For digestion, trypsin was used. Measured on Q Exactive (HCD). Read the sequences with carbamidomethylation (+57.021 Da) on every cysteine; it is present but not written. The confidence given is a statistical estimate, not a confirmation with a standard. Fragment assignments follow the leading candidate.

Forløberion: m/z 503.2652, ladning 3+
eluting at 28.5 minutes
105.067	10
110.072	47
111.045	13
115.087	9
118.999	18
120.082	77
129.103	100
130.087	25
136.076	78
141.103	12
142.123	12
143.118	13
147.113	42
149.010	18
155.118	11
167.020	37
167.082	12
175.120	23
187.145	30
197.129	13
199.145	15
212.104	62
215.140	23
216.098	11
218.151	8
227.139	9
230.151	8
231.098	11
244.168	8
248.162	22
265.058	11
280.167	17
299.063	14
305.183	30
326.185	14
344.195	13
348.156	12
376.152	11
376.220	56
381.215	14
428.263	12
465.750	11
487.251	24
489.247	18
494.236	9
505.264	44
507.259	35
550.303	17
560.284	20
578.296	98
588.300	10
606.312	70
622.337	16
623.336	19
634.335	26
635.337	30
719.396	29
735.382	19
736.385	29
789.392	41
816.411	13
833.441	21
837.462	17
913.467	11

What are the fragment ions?
129.103: y_1-H2O, 130.087: y_1-NH3, 136.076: Y immonium, 147.113: y_1, 187.145: LT-CO internal, 197.129: LT-H2O internal, 212.104: PN internal, 215.140: LT internal, 216.098: GGT internal, 230.151: y_2-H2O, 231.098: TE internal, 248.162: y_2, 305.183: y_3, 326.185: b_4-H2O, 344.195: b_4, 376.220: y_4, 465.750: y_9^2+, 487.251: y_5-H2O, 489.247: b_5-H2O, 505.264: y_5, 507.259: b_5, 550.303: a_6, 560.284: b_6-H2O, 578.296: b_6, 588.300: y_6-H2O, 606.312: y_6, 719.396: y_7, 789.392: b_8, 816.411: y_8-NH3, 833.441: y_8, 913.467: y_9-NH3

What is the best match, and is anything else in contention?
KGGTYAPNLTEAGTK
Posterior probability: 99%

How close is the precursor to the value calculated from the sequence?
Error in ppm: +3.9 (calculated m/z 503.2632).

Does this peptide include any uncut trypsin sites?
Number missed: 1, directly after K1.

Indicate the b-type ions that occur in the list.
b4, b5, b6 and b8.